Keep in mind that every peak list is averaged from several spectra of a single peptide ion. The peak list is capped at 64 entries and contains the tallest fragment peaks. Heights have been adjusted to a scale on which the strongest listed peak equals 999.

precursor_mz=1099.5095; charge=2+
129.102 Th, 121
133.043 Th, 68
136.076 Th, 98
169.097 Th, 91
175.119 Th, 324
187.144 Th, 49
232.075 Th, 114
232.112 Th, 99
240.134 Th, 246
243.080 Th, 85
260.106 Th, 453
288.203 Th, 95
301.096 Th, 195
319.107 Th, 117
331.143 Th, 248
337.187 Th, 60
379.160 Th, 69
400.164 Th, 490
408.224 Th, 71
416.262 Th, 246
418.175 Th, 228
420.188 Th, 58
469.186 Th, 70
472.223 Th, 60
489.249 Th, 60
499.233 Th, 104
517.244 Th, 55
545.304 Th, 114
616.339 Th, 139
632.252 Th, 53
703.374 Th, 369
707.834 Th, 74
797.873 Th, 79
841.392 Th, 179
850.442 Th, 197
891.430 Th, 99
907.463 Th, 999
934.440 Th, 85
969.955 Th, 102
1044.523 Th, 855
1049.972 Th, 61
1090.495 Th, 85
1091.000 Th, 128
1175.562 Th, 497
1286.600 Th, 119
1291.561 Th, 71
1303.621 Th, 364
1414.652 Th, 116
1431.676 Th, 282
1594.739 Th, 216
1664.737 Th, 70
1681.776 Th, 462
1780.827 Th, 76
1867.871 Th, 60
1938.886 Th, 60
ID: VC[Carbamidomethyl]ASVSYQQMHGFSAEQLR
P(correct): 99%
Mods: carbamidomethylation on C2; Calculated monoisotopic mass: 2197.0045 Da; Bonds covered: 18 of 18; Order not shown by the fragments: none
Interpreted peaks: 133.043 -> Imm-C(cam) | 136.076 -> Imm-Y | 175.119 -> y1 | 232.075 -> int C[Carbamidomethyl]A | 232.112 -> a2 | 260.106 -> b2 | 288.203 -> y2 | 301.096 -> int C[Carbamidomethyl]AS-H2O | 319.107 -> int C[Carbamidomethyl]AS | 331.143 -> b3 | 379.160 -> int SYQ | 400.164 -> b4-H2O | 416.262 -> y3 | 418.175 -> b4 | 420.188 -> int YQQ | 489.249 -> a5 | 499.233 -> b5-H2O | 517.244 -> b5 | 545.304 -> y4 | 616.339 -> y5 | 703.374 -> y6 | 707.834 -> y12-NH3 2+ | 797.873 -> y13 2+ | 841.392 -> y14 2+ | 850.442 -> y7 | 907.463 -> y8 | 934.440 -> y16 2+ | 969.955 -> y17 2+ | 1044.523 -> y9 | 1049.972 -> y18 2+ | 1090.495 -> precursor-H2O 2+ | 1091.000 -> precursor-NH3 2+ | 1175.562 -> y10 | 1286.600 -> y11-NH3 | 1291.561 -> b11 | 1303.621 -> y11 | 1414.652 -> y12-NH3 | 1431.676 -> y12 | 1594.739 -> y13 | 1664.737 -> y14-NH3 | 1681.776 -> y14 | 1867.871 -> y16

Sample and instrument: The sample under study is from Escherichia coli. Frag. method: HCD.